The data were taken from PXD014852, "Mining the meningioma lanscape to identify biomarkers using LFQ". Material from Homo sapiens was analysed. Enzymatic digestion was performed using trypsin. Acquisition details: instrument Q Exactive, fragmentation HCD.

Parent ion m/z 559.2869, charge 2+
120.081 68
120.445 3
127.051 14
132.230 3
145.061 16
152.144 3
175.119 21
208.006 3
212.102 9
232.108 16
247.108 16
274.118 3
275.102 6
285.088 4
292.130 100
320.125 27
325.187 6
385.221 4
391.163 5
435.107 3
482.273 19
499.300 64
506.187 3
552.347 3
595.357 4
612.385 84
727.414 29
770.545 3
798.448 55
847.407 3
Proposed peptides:
  [Carbamidomethyl]-DFADIPNLR	65%
Precursor neutral mass: 1116.559 Da
Annotated peaks:
120.081	F immonium
145.061	a1
175.119	y1
212.102	internal-PN
292.130	a2
320.125	b2
325.187	internal-IPN
385.221	y3-NH3
391.163	b3
482.273	y4-NH3
499.300	y4
506.187	b4
595.357	y5-NH3
612.385	y5
727.414	y6
798.448	y7